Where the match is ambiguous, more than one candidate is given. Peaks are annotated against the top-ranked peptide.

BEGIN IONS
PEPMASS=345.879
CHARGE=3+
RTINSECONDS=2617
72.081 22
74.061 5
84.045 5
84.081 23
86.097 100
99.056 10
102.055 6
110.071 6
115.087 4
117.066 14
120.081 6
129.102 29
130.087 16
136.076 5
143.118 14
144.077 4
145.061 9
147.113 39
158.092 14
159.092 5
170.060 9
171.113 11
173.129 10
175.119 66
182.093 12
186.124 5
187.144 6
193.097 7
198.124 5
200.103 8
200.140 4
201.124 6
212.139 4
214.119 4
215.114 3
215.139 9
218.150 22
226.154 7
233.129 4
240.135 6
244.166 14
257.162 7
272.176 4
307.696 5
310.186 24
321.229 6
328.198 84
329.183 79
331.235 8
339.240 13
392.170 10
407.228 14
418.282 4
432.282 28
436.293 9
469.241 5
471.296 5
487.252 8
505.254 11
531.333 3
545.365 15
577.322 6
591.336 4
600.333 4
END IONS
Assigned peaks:
- y1 +K, 147.113
- y1^2, 74.061
- y2 +P, 244.166
- y4 +EN, 487.252
- y5 +L, 600.333
- b2 +KP, 226.154
- b3 +I, 339.240
- b4 +P, 436.293
- y1-18, 129.102
- y1-17, 130.087
- y4-18, 469.241
- b3-18, 321.229
- b4-18, 418.282
- imm. E-18, 84.045
- imm. K-17, 84.081
- imm. L/I, 86.097
- imm. E, 102.055
Peptide call: KPIPLENPK, 0.99
Calculated mass: 1034.6124 Da; Intensity explained: 32%; Backbone bonds with an ion: 6 of 8; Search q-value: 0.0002; Species: Homo sapiens; Order not fixed by the main ion series: K1-P2, E6-N7

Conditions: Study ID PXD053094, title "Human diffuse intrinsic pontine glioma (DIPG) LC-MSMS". Sample source (organism): Homo sapiens. Sample conditions: material: anti-Flag immunoprecipitate from whole-cell lysate; extract: Flag affinity pull-down, SDS-PAGE gel bands. Digestion enzyme: trypsin. The peptide ions were fragmented by HCD; the mass spectrometer was Q Exactive HF.